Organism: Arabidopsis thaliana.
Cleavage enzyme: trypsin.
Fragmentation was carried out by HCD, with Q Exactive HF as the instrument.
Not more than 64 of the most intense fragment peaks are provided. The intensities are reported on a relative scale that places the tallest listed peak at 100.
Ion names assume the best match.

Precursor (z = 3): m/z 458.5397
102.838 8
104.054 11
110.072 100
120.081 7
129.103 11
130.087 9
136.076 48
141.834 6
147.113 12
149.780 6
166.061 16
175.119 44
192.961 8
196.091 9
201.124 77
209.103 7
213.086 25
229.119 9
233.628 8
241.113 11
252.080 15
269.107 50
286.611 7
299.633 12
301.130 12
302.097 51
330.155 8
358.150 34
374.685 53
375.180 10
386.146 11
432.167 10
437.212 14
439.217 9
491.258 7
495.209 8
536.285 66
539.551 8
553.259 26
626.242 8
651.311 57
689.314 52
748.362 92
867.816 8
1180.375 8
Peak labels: imm. M = 104.05 | imm. H = 110.07 | imm. F = 120.08 | imm. Y = 136.08 | y1 = 175.12 | int PD = 213.09 | a2 = 241.11 | b2 = 269.11 | int HY = 301.13 | int HYG = 358.15 | y6 2+ = 374.69 | b3 = 432.17 | y3 = 437.21 | int HYGH = 495.21 | y4 = 536.29 | y9 2+ = 553.26 | b5 = 626.24 | y5 = 651.31 | y6 = 748.36
Match: MHYGHPDVFDR - confident
PTMs: none; Precursor mass error: -0.7 ppm; Share of listed intensity explained: 63%; Backbone bonds with an ion: 7 of 10; Measured neutral mass: 1372.597 Da